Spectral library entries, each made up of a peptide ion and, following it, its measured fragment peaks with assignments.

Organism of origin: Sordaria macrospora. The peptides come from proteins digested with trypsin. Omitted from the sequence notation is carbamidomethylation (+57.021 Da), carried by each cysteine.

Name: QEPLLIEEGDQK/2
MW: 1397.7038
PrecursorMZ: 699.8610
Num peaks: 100
101.070 7 a1
102.055 5 imm. E
110.072 10
120.081 7
129.066 6
129.102 13 y1-H2O
130.087 4 y1-NH3
133.043 4
136.076 2
141.102 5
147.113 8 y1
159.092 4
167.082 6
169.097 5
169.133 2
175.119 2
183.149 30 internal PL-CO
185.092 2
186.124 30
195.077 11
197.129 2
199.108 2
199.180 2 internal LL-CO
200.140 5
210.026 4
211.144 26 internal PL
212.103 30
213.087 11
214.119 9
227.173 2 internal LL
228.136 2
230.113 30 a2
239.115 2
240.098 35 b2-H2O
240.133 4
241.081 14 b2-NH3
257.161 9 y2-H2O
258.108 25 b2
258.145 17 y2-NH3
272.172 2
275.172 19 y2
283.140 4
301.814 13
303.112 7
311.171 2
324.228 19 internal PLL
337.152 2 b3-H2O
338.134 28 b3-NH3
342.159 2
355.160 2 b3
384.187 7
390.198 2 y3
409.317 3
413.128 2
423.224 14
427.188 2
437.311 4 internal PLLI
447.219 14 y4
450.234 6 b4-H2O
451.217 25 b4-NH3
457.276 14
558.251 2 y5-H2O
563.317 5 b5-H2O
564.301 9 b5-NH3
571.312 9 y10++
576.263 19 y5
641.360 15
676.398 3 b6-H2O
680.401 4
687.296 9 y6-H2O
690.854 11 p-H2O++
695.397 4 internal PLLIEE
705.306 51 y6
712.394 2
737.361 3
739.364 2
742.454 2
767.399 2
799.425 8
818.389 67 y7
824.409 7
836.422 3
837.427 5
857.481 3
867.444 14
901.420 8
931.481 52 y8
935.491 3
942.449 3
956.553 3
985.499 6
995.495 3
1013.507 2
1044.558 13 y9
1056.545 3
1106.534 10 b10-H2O
1123.590 3 y10-H2O
1141.606 100 y10
1142.591 2
1157.576 3
Posterior probability: 0.99

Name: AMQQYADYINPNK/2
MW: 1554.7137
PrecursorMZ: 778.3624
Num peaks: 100
110.069 4
120.081 7
126.451 3
127.087 33
129.066 5
129.102 19 y1-H2O
130.086 6 y1-NH3
136.076 25 imm. Y
146.092 14
147.113 9 y1
149.074 2
173.129 2
175.090 44 a2
175.117 9
195.076 2
203.085 25 b2
212.102 20 internal NP
214.117 7
220.112 3
226.118 3
228.134 4 internal IN
235.106 3 internal YA
239.113 14
240.098 22
257.124 33 internal QQ
260.106 12 internal MQ
261.154 14 y2
264.134 3 internal QY-CO
271.139 7
272.124 4
292.128 3 internal QY
317.176 2
323.172 4
331.143 29 b3
340.198 7 y3-H2O
341.181 15 y3-NH3
346.139 3
348.168 11
350.136 16 internal YAD
358.208 100 y3
363.165 3 internal QYA
370.209 3
371.241 7
375.166 2
386.136 3
388.163 5 internal MQQ
398.147 2
402.178 3
403.159 20
420.186 3 internal QQY
438.201 3
442.174 3 b4-NH3
449.183 3
454.240 8 y4-H2O
455.224 16 y4-NH3
457.172 2
459.201 13 b4
461.166 3
472.251 65 y4
473.211 3
474.195 12
478.192 2 internal QYAD
485.203 2
513.196 3 internal YADY
572.197 2
577.249 7
585.331 18 y5
588.239 6
589.223 12
594.267 2 a5
598.276 3
604.264 4
605.240 2 b5-NH3
622.259 7 b5
626.277 2
659.804 6
668.318 24 y11-H2O++
704.372 2
714.373 3
737.333 3
740.329 4
746.346 7
748.396 38 y6
752.291 3
846.379 3
863.425 42 y7
864.391 4
917.430 3 y8-NH3
934.462 84 y8
978.421 8
1073.423 19
1080.503 3 y9-NH3
1097.524 92 y9
1186.485 16
1207.558 16
1225.586 28 y10
1336.606 11 y11-NH3
1342.584 13
1353.625 5
1486.808 3
Posterior probability: 0.99